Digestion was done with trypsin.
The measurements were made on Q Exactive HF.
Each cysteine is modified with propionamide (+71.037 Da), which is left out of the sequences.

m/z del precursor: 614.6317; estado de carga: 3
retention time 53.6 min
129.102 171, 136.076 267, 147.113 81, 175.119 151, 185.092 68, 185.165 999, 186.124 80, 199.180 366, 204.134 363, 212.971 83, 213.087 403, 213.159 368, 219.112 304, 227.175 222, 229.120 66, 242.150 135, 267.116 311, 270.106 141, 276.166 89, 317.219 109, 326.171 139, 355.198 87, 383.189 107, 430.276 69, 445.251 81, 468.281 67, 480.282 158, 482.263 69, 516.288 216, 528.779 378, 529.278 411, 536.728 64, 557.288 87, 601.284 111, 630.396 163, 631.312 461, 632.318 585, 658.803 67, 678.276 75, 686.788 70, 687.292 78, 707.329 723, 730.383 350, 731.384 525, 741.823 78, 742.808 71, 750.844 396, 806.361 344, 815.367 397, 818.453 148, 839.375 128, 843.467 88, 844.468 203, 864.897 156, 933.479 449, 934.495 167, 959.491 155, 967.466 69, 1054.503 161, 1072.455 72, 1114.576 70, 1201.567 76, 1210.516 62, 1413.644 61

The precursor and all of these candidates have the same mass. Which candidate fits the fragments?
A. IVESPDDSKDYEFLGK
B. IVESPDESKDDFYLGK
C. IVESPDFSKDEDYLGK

Option C. Matched b and y ions: 12 for A, 13 for B and 16 for C.

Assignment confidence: 99%
Peak identities: y1 at 147.113, y2 at 204.134, y3 at 317.219, y4 at 480.282, y7 at 839.375, y8 at 967.466, y9 at 1054.503, y10 at 1201.567, y10++ at 601.284, y11++ at 658.803, y12 at 1413.644, y12++ at 707.329, y13++ at 750.844, y14++ at 815.367, y15++ at 864.897, b2 at 213.159, y1-H2O at 129.102, y2-H2O at 186.124, y14-H2O++ at 806.361, a2 at 185.165, immonium Y at 136.076